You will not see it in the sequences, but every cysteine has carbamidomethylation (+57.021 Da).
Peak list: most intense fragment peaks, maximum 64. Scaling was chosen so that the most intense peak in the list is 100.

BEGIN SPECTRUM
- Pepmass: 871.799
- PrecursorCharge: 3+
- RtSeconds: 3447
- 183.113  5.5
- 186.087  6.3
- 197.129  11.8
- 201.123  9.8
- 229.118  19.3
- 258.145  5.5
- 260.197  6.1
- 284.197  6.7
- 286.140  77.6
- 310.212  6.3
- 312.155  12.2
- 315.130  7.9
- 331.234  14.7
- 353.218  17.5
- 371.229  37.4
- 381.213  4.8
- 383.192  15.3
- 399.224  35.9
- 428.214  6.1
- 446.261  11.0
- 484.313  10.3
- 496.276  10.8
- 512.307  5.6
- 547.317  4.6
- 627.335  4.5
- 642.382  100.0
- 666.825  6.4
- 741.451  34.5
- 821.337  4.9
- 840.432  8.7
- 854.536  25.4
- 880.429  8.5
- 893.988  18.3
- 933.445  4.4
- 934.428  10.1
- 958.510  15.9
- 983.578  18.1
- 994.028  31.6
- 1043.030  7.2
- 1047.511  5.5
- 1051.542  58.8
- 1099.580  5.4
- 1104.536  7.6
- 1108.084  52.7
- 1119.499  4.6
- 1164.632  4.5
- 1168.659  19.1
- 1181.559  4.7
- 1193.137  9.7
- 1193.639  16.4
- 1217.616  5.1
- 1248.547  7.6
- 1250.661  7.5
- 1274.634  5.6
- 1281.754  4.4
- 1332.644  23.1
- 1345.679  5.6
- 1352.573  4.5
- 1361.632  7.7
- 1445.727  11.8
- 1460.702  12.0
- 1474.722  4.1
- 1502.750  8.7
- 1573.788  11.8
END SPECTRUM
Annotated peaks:
| m/z | ion |
|---|---|
| 260.197 | y2 +LK |
| 331.234 | y3 +A |
| 446.261 | y4 +D |
| 642.382 | y6 +PV |
| 741.451 | y7 +V |
| 371.229 | y7^2 |
| 854.536 | y8 +I |
| 983.578 | y9 +E |
| 1168.659 | y11 +GQ |
| 893.988 | y16^2 |
| 958.510 | y17^2 +E |
| 994.028 | y18^2 +A |
| 1051.542 | y19^2 +D |
| 1108.084 | y20^2 +L |
| 1164.632 | y21^2 +L |
| 1193.137 | y22^2 +G |
| 1250.661 | y23^2 +D |
| 229.118 | b2 +LD |
| 286.140 | b3 +G |
| 399.224 | b4 +L |
| 512.307 | b5 +L |
| 627.335 | b6 +D |
| 1332.644 | b12 |
| 666.825 | b12^2 |
| 1445.727 | b13 +I |
| 1502.750 | b14 +G |
| 880.429 | b16^2 +QE |
| 547.317 | y10-18^2 |
| 1043.030 | y19-17^2 |
| 1099.580 | y20-17^2 |
| 381.213 | b4-18 |
| 201.123 | a2 |
| 258.145 | a3 |
| 484.313 | a5 |
| 186.087 | internal GQ |
| 197.129 | internal VP |
| 284.197 | internal GLL |
| 310.212 | internal IVP |
| 312.155 | internal PVD |
| 315.130 | internal GQE |
| 383.192 | internal PVDA |
| 428.214 | internal EIGQ |
| 496.276 | internal PVDAL |
| 1193.639 | y22^2 isotope |
Potential peptides:
  LDGLLDAEGRYEIGQEIVPVDALK, 0.99
Mods: none | Chemical formula: C116H189N29O39 | Matched intensity: 85% | Cleavages seen: 18 of 23 | Measured neutral mass: 2612.375 Da | Order not shown by the fragments: G9-E12, P19-V20, L23-K24

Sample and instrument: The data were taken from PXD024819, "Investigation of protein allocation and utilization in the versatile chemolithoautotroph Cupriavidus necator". The sample material stems from Cupriavidus necator H16. Proteolytic enzyme: trypsin. Run on Q Exactive HF, fragmented with HCD.